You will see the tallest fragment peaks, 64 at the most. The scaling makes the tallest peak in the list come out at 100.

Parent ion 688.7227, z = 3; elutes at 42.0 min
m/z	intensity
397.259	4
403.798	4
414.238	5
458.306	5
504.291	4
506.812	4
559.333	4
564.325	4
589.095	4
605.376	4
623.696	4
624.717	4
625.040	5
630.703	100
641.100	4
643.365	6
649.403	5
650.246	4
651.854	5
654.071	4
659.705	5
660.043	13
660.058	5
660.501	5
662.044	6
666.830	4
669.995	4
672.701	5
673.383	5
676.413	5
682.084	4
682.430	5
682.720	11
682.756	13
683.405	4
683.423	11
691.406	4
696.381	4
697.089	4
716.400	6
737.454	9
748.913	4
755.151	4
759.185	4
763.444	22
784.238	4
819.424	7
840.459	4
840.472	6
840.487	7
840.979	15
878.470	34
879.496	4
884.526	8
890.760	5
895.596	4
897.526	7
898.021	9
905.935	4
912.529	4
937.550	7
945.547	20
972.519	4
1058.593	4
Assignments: 458.306 -> y4+, 605.376 -> y5+, 676.413 -> y6+, 763.444 -> y7+, 878.470 -> y8+, 840.472 -> y15++, 945.547 -> y17++, 630.703 -> y17+++, 659.705 -> y18+++, 1058.593 -> b10+, 682.720 -> prec-H2O+++
Ranked matches:
* SSPLGKDLLFKDSAFGLLR 90%
Modified residues: none | Mass error: +2.3 ppm | Share of listed intensity explained: 43% | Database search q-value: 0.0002 | Organism: Mus musculus | Order taken from the database: P3-L4, G5-F10, G16-R19

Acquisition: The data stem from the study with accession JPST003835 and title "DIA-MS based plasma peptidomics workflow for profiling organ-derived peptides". The sample analysed here came from Mus musculus. Recorded for this sample: material: liver; extract: endogenous peptide extract. A protease was not used on the sample before the peptides were measured. These spectra were measured on timsTOF HT.